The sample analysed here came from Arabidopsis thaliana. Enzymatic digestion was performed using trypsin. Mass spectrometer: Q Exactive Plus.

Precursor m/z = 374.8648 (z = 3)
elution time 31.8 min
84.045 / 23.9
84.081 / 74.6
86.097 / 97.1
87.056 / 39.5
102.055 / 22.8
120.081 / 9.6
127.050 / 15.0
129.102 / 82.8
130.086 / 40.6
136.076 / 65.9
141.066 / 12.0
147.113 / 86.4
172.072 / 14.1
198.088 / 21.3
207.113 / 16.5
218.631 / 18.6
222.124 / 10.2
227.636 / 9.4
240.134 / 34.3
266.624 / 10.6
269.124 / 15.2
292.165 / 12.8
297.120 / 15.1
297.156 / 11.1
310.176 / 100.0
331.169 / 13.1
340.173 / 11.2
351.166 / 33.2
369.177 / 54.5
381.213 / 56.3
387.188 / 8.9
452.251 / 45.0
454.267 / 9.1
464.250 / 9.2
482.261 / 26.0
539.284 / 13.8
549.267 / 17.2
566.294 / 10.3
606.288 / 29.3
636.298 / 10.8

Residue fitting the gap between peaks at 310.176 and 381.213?
The gap comes to 71.037. The residue that fits is alanine (A), residue mass 71.037.

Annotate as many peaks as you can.
147.113 is y1 +K, 310.176 is y2 +Y, 381.213 is y3 +A, 452.251 is y4 +A, 566.294 is y5 +N, 387.188 is b3 +EKE, 129.102 is y1-H2O, 130.086 is y1-NH3, 292.165 is y2-H2O, 549.267 is y5-NH3, 606.288 is y6-NH3, 240.134 is b2-H2O, 369.177 is b3-H2O, 482.261 is b4-H2O, 539.284 is b5-H2O, 102.055 is a1, 172.072 is internal-GN, 84.045 is imm(E-H2O), 84.081 is imm(K-NH3), 86.097 is imm(L/I), 87.056 is imm(N), 136.076 is imm(Y)

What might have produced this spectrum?
EKELGNAAYK
Estimated probability: 99%

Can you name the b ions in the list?
b3.